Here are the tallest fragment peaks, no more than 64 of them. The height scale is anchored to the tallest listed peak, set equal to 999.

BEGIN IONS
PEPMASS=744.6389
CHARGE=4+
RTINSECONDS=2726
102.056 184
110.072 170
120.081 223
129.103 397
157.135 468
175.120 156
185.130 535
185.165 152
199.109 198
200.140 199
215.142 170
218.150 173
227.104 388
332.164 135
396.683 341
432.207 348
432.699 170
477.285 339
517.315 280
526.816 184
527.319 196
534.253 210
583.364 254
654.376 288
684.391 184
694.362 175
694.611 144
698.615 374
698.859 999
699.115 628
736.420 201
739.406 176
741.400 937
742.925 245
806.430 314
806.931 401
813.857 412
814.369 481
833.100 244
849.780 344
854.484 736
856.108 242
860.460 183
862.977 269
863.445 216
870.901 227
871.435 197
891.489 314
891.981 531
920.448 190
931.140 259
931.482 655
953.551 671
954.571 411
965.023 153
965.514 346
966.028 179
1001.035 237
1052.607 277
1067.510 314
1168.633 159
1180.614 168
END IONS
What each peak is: no assignments
Best candidate: unidentified
Neutral mass: 2974.526 Da

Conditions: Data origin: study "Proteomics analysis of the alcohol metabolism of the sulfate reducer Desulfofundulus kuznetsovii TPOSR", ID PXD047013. The sample originates from Desulfofundulus sp. TPOSR. Sample details: strain: TPOSR (DSM 110707); genome: GCF_011393055.1; material: cells; treatment: lactate (20 mM) as electron donor; time: mid-exponential phase. Protease for the digest: trypsin. The instrument in this experiment was Orbitrap Exploris 480; ions were fragmented by HCD.